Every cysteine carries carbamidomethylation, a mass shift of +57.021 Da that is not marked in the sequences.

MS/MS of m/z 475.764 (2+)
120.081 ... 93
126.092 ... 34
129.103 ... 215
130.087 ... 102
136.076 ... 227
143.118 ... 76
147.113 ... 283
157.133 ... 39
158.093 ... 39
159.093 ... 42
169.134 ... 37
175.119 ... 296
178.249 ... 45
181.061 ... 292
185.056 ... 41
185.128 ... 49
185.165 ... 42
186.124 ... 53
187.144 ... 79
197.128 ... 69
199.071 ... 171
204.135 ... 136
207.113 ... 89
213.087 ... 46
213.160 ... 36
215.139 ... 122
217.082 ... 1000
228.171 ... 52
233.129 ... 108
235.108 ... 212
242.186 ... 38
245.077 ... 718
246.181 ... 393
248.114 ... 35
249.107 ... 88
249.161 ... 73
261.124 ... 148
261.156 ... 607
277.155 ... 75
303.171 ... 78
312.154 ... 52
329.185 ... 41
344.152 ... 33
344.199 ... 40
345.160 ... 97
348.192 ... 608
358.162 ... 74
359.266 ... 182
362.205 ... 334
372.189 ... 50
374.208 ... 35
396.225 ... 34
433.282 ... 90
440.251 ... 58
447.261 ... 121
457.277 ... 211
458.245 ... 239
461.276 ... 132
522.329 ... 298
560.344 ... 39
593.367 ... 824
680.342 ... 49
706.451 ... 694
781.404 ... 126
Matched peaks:
mz,ion
147.113,y1 +K
246.181,y2 +V
359.266,y3 +I
522.329,y4 +Y
593.367,y5 +A
706.451,y6 +I
245.077,b2 +DE
358.162,b3 +I
129.103,y1-H2O
130.087,y1-NH3
228.171,y2-H2O
217.082,a2
157.133,int IA-CO
185.128,int IA
185.165,int IV-CO
207.113,int AY-CO
213.160,int IV
235.108,int AY
249.161,int YI-CO
277.155,int YI
348.192,int IAY
447.261,int AYIV
461.276,int IAYI
136.076,imm. Y
Proposed sequence: DEIAYIVK
How sure: 0.99
Modified residues: none | Formula: C44H71N9O14 | Calculated mass: 949.5120 Da | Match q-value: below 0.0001 | Protein match: AMP-dependent synthetase and ligase (Moth_0503, Q2RL56) | Position in protein: 87-94 | Observed mass: 949.513 Da

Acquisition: Taxon: Moorella thermoacetica ATCC 39073. Proteins were cut into peptides with trypsin. Instrument: Orbitrap Fusion Lumos, HCD.